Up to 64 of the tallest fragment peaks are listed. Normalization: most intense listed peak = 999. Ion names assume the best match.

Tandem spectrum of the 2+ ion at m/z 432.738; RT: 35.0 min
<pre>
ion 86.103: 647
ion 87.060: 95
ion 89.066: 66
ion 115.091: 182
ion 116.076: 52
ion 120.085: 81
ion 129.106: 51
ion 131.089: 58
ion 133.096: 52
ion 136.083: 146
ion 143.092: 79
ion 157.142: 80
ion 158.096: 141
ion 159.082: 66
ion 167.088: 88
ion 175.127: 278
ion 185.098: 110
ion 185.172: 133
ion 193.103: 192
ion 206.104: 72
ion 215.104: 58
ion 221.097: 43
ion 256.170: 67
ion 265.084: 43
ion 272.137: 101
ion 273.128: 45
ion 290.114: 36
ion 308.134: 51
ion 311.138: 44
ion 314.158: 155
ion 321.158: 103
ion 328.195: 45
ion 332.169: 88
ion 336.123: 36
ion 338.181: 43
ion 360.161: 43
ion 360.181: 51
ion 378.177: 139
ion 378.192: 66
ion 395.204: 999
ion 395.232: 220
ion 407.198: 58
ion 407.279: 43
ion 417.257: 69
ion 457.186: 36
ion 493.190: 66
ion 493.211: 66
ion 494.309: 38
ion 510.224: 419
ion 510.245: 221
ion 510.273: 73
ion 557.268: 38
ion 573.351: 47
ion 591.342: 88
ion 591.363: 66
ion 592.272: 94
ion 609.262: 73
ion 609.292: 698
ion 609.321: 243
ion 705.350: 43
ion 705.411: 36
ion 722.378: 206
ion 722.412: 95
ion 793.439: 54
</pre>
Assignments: 338.181 (y2), 395.204 (y3), 510.224 (y4), 609.292 (y5), 722.378 (y6), 256.170 (b3), 321.158 (y2-NH3), 378.177 (y3-NH3), 493.211 (y4-NH3), 592.272 (y5-NH3), 705.350 (y6-NH3)
Best match: AAIVDGYR, firm
PTMs: none
Backbone bonds with an ion: 5 of 7
Precursor neutral mass: 863.461 Da

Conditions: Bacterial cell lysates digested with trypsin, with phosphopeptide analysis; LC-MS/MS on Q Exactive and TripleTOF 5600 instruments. The sample: organism: Helicobacter pylori. Digested with trypsin.